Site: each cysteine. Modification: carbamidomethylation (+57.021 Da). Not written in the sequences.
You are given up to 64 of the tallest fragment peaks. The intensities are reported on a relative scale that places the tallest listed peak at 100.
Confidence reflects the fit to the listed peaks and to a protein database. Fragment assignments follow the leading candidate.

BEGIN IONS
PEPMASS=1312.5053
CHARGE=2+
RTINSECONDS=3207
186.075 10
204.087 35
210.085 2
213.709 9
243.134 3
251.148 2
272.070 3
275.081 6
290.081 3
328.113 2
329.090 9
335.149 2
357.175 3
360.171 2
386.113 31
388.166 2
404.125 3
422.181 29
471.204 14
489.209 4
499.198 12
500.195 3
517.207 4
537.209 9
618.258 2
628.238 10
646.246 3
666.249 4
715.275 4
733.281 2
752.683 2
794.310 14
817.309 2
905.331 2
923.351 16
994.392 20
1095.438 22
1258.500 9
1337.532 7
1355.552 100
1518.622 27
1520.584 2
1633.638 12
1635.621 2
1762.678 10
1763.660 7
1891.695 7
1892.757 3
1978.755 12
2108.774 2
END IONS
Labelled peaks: 335.149 -> y(2) +CR | 422.181 -> y(3) +S | 537.209 -> y(4) +D | 666.249 -> y(5) +E | 794.310 -> y(6) +Q | 923.351 -> y(7) +E | 994.392 -> y(8) +A | 1095.438 -> y(9) +T | 1258.500 -> y(10) +Y | 1355.552 -> y(11) +P | 1518.622 -> y(12) +Y | 1633.638 -> y(13) +D | 1762.678 -> y(14) +E | 1978.755 -> y(16) +SE | 290.081 -> b(2) +EC | 404.125 -> b(4) +GG | 517.207 -> b(5) +L | 646.246 -> b(6) +E | 733.281 -> b(7) +S | 905.331 -> y(7)-H2O | 1337.532 -> y(11)-H2O | 272.070 -> b(2)-H2O | 329.090 -> b(3)-H2O | 386.113 -> b(4)-H2O | 499.198 -> b(5)-H2O | 628.238 -> b(6)-H2O | 715.275 -> b(7)-H2O | 489.209 -> a(5) | 618.258 -> a(6) | 243.134 -> internal LE | 275.081 -> internal CGG | 357.175 -> internal GGLE | 388.166 -> internal CGGL
Hits:
1) ECGGLESEEDYPYTAEQEDSCR: very strong, 99%
Modified residues: only the fixed ones
Theoretical neutral mass: 2622.9963 Da
Precursor error: -0.1 ppm
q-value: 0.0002
Protein match: Cathepsin L (DPMN_046119, A0A9D4D7B4)
Position in protein: 208-229

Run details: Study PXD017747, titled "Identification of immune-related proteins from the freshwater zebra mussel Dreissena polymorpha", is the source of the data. The sample comes from Dreissena polymorpha. Proteolysis: trypsin. Acquisition instrument: Q Exactive HF.